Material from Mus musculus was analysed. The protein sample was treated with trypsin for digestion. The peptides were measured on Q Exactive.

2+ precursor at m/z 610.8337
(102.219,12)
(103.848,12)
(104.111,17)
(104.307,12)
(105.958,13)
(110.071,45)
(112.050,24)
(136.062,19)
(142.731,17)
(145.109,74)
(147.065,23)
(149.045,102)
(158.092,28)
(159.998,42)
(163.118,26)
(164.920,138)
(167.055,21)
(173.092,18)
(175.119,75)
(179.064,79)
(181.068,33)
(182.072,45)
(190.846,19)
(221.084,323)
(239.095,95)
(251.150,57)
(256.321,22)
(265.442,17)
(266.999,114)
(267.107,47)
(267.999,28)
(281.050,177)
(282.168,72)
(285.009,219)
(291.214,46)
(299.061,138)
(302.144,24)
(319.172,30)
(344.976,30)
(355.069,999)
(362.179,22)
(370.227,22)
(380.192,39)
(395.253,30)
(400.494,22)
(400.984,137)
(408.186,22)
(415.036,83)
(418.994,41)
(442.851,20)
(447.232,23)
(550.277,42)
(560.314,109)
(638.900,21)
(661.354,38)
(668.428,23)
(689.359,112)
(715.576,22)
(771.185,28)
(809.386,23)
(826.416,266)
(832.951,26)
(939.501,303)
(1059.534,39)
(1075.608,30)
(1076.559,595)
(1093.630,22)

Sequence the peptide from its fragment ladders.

The precursor appears at m/z 610.8337 with charge 2+; its neutral mass is 1219.653 Da.

Series: y; read from: C-terminus; start: water plus a proton (19.018):
y1 175.119: +156.101 = R
y3 319.172: +144.053 = a mass that would fit G + S
y4 447.232: +128.060 = Q
y5 560.314: +113.082 = L/I
y6 689.359: +129.045 = E
y7 826.416: +137.057 = H
y8 939.501: +113.085 = L/I
The whole peptide (MH+) lies 281.16 above the last y ion, matching H with the terminal +144.10

b series, read from the N-terminus, beginning at a proton (1.007):
b1 282.168: +281.161 = H with the terminal +144.10
b2 395.253: +113.085 = L/I
b4 661.354: +266.101 = a mass that would fit E + H

The steps fix (itraq4)-HLHELQ[144.053 Da]R, where a mass stands for residues that they leave open. Leu and Ile weigh the same, so both are written L.

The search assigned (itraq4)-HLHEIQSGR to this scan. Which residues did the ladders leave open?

Gap 144.053 -> SG (144.053)
Total: 1219.654 Da calculated, 1219.653 Da from the precursor.

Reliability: 99%
Annotation: y8 = 939.50, y7 = 826.42, y6 = 689.36, y5 = 560.31, y1 = 175.12, cleaved tag = 145.11, b1 = 282.17, H immonium = 110.07, int(LHE) = 380.19, b4 = 661.35, b2 = 395.25, y3 = 319.17, y1-NH3 = 158.09, y3-NH3 = 302.14, y4 = 447.23, y7-NH3 = 809.39